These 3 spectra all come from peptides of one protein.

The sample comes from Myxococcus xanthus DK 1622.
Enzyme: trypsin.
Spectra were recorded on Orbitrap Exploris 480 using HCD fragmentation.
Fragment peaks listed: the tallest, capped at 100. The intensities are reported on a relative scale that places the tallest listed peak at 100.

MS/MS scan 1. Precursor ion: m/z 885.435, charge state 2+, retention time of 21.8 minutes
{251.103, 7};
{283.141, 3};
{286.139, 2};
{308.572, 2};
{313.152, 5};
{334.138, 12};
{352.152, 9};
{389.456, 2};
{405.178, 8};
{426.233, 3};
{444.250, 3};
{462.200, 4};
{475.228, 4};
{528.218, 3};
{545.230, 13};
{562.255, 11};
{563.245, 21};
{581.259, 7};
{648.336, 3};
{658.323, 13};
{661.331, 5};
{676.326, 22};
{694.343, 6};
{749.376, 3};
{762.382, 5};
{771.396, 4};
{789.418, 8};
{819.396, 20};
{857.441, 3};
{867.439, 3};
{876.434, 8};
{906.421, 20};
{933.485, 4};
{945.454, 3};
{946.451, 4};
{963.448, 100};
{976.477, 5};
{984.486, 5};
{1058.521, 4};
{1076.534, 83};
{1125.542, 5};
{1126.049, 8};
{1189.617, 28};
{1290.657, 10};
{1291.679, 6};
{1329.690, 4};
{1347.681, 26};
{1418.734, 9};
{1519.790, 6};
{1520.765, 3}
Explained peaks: y4 = 475.228 | y5 = 562.255 | y6 = 661.331 | y7 = 762.382 | y8 = 819.396 | y9 = 906.421 | y10 = 963.448 | y11 = 1076.534 | y12 = 1189.617 | y13 = 1290.657 | y14 = 1347.681 | y15 = 1418.734 | y16 = 1519.790 | b2 = 251.103 | b3 = 352.152 | b6 = 581.259 | b7 = 694.343 | y5-NH3 = 545.230 | y10-H2O = 945.454 | y11-H2O = 1058.521 | y14-H2O = 1329.690 | b3-H2O = 334.138 | b4-H2O = 405.178 | b5-H2O = 462.200 | b6-H2O = 563.245 | b7-H2O = 676.326 | b8-H2O = 789.418 | b10-H2O = 933.485 | prec-H2O^2+ = 876.434
Candidates, best first:
1. SYTAGTILGSGTVSNADR: 99%

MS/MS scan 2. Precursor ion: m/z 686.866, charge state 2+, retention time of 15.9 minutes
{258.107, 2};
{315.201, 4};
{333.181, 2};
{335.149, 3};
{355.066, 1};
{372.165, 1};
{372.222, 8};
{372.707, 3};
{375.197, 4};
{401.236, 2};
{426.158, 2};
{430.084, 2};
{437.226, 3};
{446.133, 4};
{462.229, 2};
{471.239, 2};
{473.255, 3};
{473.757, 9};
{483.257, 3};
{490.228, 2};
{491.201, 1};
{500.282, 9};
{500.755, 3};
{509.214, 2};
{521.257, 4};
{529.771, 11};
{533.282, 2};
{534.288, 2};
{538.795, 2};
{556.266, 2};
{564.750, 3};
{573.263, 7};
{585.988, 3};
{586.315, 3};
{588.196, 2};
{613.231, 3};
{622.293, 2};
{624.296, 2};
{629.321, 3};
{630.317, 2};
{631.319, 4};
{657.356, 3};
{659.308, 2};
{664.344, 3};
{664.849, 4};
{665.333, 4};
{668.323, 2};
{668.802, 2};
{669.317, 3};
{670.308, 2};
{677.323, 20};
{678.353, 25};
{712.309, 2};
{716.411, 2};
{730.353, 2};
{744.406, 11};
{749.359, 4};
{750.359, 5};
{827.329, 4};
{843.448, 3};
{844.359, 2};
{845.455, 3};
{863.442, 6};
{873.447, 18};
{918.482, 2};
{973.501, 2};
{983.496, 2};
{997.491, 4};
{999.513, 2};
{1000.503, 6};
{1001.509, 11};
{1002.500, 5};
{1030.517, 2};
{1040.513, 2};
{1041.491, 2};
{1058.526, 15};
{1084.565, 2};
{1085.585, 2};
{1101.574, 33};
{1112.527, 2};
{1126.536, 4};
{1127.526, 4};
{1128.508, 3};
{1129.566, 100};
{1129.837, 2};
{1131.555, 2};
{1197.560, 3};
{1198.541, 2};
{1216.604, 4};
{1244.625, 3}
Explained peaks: y3 = 315.201 | y4 = 372.222 | y5 = 500.282 | y6 = 629.321 | y8 = 843.448 | y10 = 1085.585 | y11 = 1216.604 | b3 = 401.236 | b5 = 631.319 | b6 = 744.406 | b6^2+ = 372.707 | b7 = 873.447 | b7^2+ = 437.226 | b8 = 1001.509 | b9 = 1058.526 | b9^2+ = 529.771 | b10 = 1129.566 | y5-NH3 = 483.257 | y10-H2O^2+ = 534.288 | b8-H2O = 983.496 | b9-H2O = 1040.513 | b9-NH3 = 1041.491 | b9-NH3^2+ = 521.257 | b10-NH3 = 1112.527 | a6 = 716.411 | a7 = 845.455 | a10 = 1101.574 | prec-NH3^2+ = 678.353 | EQ internal = 258.107
Candidates, best first:
1. RMIETIEQGAPK: 99%

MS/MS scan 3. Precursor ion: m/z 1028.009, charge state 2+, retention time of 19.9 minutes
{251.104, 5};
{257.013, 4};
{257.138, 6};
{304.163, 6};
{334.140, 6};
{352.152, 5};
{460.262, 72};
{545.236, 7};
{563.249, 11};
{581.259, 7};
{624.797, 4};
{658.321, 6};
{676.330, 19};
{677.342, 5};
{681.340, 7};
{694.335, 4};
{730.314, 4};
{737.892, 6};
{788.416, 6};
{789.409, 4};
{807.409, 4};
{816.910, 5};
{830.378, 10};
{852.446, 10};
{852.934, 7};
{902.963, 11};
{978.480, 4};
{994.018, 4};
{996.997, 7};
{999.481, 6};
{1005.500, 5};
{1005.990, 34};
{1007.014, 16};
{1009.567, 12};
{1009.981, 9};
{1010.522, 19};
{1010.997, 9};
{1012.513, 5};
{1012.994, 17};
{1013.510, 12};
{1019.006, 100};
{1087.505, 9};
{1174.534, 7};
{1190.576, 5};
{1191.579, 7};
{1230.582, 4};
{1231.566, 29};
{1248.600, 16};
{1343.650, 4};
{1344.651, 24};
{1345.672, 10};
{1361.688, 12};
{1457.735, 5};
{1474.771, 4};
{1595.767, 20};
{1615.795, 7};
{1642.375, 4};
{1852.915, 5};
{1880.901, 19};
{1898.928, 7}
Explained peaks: y2 = 304.163 | y3 = 460.262 | y11 = 1191.579 | y12 = 1248.600 | y12^2+ = 624.797 | y13 = 1361.688 | y13^2+ = 681.340 | y14 = 1474.771 | y14^2+ = 737.892 | y15^2+ = 788.416 | y16^2+ = 816.910 | y17^2+ = 852.446 | y18^2+ = 902.963 | b2 = 251.104 | b3 = 352.152 | b6 = 581.259 | b7 = 694.335 | b17 = 1595.767 | b19 = 1880.901 | y7-NH3 = 830.378 | y10-NH3 = 1087.505 | y11-NH3 = 1174.534 | y12-H2O = 1230.582 | y12-NH3 = 1231.566 | y13-H2O = 1343.650 | y13-NH3 = 1344.651 | y14-NH3 = 1457.735 | y16-NH3 = 1615.795 | b3-H2O = 334.140 | b6-H2O = 563.249 | b7-H2O = 676.330 | b8-H2O = 789.409 | a19 = 1852.915 | prec-H2O^2+ = 1019.006
Candidates, best first:
1. SYTAGTILGSGTVSNADRER: 99%

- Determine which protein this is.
  Fumarylacetoacetate hydrolase (MXAN_6349, Q1CYQ0).

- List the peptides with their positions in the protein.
  SYTAGTILGSGTVSNADR (253-270), SYTAGTILGSGTVSNADRER (253-272), RMIETIEQGAPK (281-292).

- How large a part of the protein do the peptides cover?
  Covered: 32 of 326 residues = 10%.